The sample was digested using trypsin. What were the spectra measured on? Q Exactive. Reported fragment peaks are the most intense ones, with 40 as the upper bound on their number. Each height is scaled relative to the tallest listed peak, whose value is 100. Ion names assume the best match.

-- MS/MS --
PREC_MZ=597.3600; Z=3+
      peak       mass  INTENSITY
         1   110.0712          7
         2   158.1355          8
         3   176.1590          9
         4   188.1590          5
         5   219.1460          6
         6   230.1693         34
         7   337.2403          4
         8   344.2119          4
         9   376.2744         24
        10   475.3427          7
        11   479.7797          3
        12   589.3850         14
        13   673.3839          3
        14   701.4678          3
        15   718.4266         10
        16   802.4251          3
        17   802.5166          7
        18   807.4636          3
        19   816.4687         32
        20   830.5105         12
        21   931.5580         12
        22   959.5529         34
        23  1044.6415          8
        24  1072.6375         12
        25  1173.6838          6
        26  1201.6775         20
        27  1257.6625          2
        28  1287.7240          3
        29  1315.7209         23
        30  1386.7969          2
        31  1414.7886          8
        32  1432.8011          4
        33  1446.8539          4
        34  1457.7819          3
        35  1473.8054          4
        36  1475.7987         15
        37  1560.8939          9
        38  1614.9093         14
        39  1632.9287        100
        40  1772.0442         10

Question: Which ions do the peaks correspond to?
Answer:
y(1) +K(tmt)	376.2744
y(2) +V	475.3427
y(3) +N	589.3850
y(4) +E	718.4266
y(8)	1446.8539
b(1) +(tmt)-N	344.2119
b(2) +K(tmt)	701.4678
b(3) +E	830.5105
b(4) +E	959.5529
b(5) +L	1072.6375
b(6) +E	1201.6775
b(7) +N	1315.7209
b(8) +V	1414.7886
a(3)	802.5166
a(4)	931.5580
a(5)	1044.6415
a(6)	1173.6838
a(7)	1287.7240
a(8)	1386.7969
cleaved tag	230.1693

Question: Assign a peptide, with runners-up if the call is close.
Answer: (tmt)-NK(tmt)EELENVK(tmt)
How sure: 99%

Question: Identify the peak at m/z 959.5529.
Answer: m/z 959.5529 is identified as b(4), representing the first 4 residues (NKEE), charge 1+.

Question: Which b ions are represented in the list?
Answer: b1, b2, b3, b4, b5, b6, b7 and b8.

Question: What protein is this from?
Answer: Uncharacterized protein (NEMVEDRAFT_v1g221291, A7T2A8), residues 319 to 327.

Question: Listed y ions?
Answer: y1, y2, y3, y4 and y8.